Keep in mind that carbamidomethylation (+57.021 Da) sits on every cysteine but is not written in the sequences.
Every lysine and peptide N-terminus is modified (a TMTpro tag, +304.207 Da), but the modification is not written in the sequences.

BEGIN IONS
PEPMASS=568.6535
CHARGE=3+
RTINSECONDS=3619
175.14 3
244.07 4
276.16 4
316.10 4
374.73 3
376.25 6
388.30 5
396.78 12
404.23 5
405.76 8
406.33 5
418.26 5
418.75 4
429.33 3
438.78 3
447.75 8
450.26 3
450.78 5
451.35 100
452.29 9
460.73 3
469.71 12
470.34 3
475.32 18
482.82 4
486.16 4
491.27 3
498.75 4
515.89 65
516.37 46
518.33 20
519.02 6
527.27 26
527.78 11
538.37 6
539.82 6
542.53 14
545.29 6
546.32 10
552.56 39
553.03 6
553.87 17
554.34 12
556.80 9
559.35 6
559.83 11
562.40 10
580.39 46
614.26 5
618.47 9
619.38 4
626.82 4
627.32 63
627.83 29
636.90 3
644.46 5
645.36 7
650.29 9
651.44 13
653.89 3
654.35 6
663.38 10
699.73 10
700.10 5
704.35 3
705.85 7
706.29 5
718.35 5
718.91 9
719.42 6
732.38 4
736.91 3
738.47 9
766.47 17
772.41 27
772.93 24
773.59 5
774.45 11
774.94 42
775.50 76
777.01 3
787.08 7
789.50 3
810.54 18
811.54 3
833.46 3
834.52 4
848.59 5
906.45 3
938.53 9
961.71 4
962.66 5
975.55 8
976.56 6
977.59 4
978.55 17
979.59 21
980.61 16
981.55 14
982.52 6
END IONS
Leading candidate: AVSTFQDAEK
Probability correct: 0.99
Lower-ranked matches: none found
PTMs: only the fixed ones
Formula: C63[13C]14H124N14[15N]4O24
Theoretical neutral mass: 1702.9387 Da
Precursor mass error: -0.0 ppm
Cleavages seen: 9 of 9
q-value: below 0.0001
Organism: Streptomyces formicae
Precursor neutral mass: 1702.939 Da
Assignments:
451.35	y1
580.39	y2
651.44	y3
766.47	y4
447.75	y5++
376.25	b1
475.32	b2
562.40	b3
663.38	b4
810.54	b5
938.53	b6
469.71	b6++
527.27	b7++
627.32	b9++
396.78	b5-H2O++
518.33	b7-H2O++
553.87	b8-H2O++
618.47	b9-H2O++
452.29	y1 iso1
811.54	b5 iso1

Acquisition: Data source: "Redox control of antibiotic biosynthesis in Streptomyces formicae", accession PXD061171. The specimen is from Streptomyces formicae. Experimental condition: material: whole-cell biomass; medium: SFM agar; time: 5 days growth. Cleavage enzyme: trypsin. Measured on Orbitrap Eclipse (CID). Expect fragment mass errors of up to 0.5 m/z.